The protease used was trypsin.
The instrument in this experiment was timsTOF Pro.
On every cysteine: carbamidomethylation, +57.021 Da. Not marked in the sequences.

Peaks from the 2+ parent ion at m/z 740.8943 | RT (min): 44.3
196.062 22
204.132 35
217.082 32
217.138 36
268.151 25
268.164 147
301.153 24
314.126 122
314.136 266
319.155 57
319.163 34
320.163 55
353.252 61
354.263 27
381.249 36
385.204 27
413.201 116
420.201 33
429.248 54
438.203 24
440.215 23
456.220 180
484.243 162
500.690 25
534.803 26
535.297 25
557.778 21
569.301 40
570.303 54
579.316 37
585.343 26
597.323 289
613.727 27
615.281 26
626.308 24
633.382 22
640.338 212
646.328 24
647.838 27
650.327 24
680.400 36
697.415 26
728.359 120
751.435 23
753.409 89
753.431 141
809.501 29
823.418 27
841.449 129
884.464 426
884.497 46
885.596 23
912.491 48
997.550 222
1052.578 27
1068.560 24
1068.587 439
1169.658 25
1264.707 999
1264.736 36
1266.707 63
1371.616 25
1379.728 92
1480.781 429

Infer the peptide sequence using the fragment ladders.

The precursor at m/z 740.8943 with charge 2+ has a neutral mass of 1479.774 Da.

y series | from C-terminus | start H2O + H+ (19.018):
y2 204.132: +185.114 = maybe G + K; order not shown
y3 319.163: +115.031 = D
y4 456.220: +137.057 = H
y5 569.301: +113.081 = L/I
y6 640.338: +71.037 = A
y7 753.431: +113.093 = L/I
y8 884.464: +131.033 = M
y9 997.550: +113.086 = L/I
y10 1068.587: +71.037 = A
y12 1264.707: +196.120 = maybe P + V; order not shown
y13 1379.728: +115.021 = D
Last y -> MH+ (whole peptide): 101.05 = T

In the b series, reading runs from the N-terminus and begins at a proton (1.007):
b2 217.082: +216.075 = maybe D + T, or E + S; order not shown
b3 314.136: +97.054 = P
b4 413.201: +99.065 = V
b5 484.243: +71.042 = A
b6 597.323: +113.080 = L/I
b7 728.359: +131.036 = M
b8 841.449: +113.090 = L/I
b9 912.491: +71.042 = A

From these steps alone: TDPVALMLALHD{185.114}. L is written for L/I.

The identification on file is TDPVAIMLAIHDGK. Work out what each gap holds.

185.114 = GK (calculated 185.116)
Total: 1479.776 Da calculated, 1479.774 Da from the precursor.

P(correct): 99%
Assigned peaks: 204.132 = y2 | 217.082 = b2 | 268.164 = PVA internal | 301.153 = y3-H2O | 314.136 = b3 | 319.163 = y3 | 381.249 = PVAI internal | 413.201 = b4 | 438.203 = y4-H2O | 456.220 = y4 | 484.243 = b5 | 534.803 = y10++ | 569.301 = y5 | 579.316 = b6-H2O | 597.323 = b6 | 640.338 = y6 | 728.359 = b7 | 753.431 = y7 | 841.449 = b8 | 884.464 = y8 | 912.491 = b9 | 997.550 = y9 | 1068.587 = y10 | 1264.707 = y12 | 1379.728 = y13 | 1480.781 = parent